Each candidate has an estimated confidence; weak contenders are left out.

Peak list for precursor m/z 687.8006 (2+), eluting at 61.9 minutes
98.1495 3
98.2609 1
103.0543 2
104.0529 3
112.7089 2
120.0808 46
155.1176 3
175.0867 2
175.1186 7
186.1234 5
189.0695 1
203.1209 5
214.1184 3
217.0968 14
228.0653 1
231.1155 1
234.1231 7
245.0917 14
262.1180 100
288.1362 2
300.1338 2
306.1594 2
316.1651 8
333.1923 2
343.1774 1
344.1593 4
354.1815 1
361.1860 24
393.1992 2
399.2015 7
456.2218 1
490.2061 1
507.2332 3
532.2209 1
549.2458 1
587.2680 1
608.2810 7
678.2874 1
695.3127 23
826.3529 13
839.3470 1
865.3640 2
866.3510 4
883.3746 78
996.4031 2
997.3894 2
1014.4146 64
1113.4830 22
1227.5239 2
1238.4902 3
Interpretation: FNVMGMSTNSMR (99%)
Formula: C55H91N17O18S3
Matched intensity: 89%
Bond coverage: 10 of 11
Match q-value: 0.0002
From protein: TonB-dependent siderophore receptor (PBR_0438, D8DUF8)
Position in protein: 219-230
Residues the ladder does not order: N9-S10
Marked peaks: 104.05 -> immonium M, 120.08 -> immonium F, 175.12 -> y1+, 186.12 -> internal NV-CO, 189.07 -> internal MG, 203.12 -> internal VM-CO, 214.12 -> internal NV, 231.12 -> internal VM, 234.12 -> a2+, 245.09 -> b2-NH3+, 262.12 -> b2+, 288.14 -> internal VMG, 306.16 -> y2+, 333.19 -> a3+, 343.18 -> b3-H2O+, 344.16 -> b3-NH3+, 361.19 -> b3+, 490.21 -> y4-NH3+, 507.23 -> y4+, 532.22 -> b5-NH3+, 549.25 -> b5+, 608.28 -> y5+, 678.29 -> y6-NH3+, 695.31 -> y6+, 826.35 -> y7+, 865.36 -> y8-H2O+, 866.35 -> y8-NH3+, 883.37 -> y8+, 996.40 -> y9-H2O+, 997.39 -> y9-NH3+, 1014.41 -> y9+, 1113.48 -> y10+, 1227.52 -> y11+

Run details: This one is from Segatella baroniae B14. Recorded for this sample: strain: B14; material: cells; medium: M2-B. Proteins were subjected to digestion with trypsin. The instrument was Q Exactive HF, and the fragmentation method was HCD.